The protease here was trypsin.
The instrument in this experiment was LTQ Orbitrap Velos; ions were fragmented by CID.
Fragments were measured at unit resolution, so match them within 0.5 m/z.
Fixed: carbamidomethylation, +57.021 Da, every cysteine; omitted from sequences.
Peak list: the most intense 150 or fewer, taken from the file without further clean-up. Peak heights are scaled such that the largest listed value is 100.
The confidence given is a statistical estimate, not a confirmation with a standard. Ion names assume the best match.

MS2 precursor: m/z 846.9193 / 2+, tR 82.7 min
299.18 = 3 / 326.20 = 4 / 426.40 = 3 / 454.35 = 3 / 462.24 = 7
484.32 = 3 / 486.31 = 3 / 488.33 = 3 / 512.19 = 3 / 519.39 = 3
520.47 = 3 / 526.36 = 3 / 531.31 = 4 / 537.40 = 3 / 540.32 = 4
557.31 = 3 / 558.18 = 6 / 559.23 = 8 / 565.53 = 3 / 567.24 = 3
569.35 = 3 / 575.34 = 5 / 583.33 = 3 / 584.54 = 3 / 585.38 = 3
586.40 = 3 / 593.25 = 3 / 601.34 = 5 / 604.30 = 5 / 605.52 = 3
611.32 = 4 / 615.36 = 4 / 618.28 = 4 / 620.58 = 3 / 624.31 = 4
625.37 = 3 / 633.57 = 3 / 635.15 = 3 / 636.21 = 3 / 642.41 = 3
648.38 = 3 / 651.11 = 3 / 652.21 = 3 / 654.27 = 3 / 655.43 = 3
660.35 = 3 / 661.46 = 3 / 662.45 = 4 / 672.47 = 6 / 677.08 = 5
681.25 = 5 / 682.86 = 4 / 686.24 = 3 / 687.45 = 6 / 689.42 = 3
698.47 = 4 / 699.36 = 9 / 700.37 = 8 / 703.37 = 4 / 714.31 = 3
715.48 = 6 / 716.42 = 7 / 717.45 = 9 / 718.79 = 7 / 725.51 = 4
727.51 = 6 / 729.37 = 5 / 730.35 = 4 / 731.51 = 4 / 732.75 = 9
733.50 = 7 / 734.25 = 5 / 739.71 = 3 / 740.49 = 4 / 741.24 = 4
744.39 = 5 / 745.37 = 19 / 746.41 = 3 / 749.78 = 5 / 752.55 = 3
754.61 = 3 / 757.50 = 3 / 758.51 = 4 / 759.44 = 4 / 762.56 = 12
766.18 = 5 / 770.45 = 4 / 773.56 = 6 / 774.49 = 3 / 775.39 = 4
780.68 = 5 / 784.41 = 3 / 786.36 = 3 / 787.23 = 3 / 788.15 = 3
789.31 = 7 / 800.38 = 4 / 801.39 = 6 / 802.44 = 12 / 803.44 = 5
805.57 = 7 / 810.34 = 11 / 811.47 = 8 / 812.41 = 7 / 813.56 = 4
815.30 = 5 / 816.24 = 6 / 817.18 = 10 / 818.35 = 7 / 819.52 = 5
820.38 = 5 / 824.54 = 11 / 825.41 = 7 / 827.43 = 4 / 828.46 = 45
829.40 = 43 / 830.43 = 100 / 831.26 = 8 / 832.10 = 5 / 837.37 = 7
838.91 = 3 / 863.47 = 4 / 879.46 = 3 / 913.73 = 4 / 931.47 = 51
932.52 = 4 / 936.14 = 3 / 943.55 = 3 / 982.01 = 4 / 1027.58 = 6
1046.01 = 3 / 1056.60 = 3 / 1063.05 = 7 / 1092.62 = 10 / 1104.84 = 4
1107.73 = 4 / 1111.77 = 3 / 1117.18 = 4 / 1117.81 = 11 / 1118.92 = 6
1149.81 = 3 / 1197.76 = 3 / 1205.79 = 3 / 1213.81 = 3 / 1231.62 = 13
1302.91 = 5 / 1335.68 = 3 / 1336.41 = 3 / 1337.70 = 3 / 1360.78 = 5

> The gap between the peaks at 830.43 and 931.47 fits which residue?
Between the peaks lies a gap of 101.04, matching threonine (T), for which the residue mass is 101.05.

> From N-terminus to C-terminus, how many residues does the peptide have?
Residue count: 16.

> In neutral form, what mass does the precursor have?
1691.824 Da, obtained as 2 × (m/z − 1.00728).

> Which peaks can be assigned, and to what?
y5 (575.34) | y8 +PGT (830.43) | y9 +T (931.47) | b7 (762.56) | b8 +T (863.47) | y5-H2O (557.31) | b6-NH3 (559.23) | b7-H2O (744.39) | b7-NH3 (745.37) | y11 or b12 (1231.62) | b7-NH3 isotope (746.41) | y8 isotope (831.26)

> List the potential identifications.
GSVFANWTPGTLEGTR - 99%

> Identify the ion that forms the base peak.
m/z: 830.43 | Ion: y8 | Description: the last 8 residues (PGTLEGTR), charge 1+

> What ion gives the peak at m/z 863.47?
For m/z 863.47, the assignment is b8: the first 8 residues (GSVFANWT), charge 1+.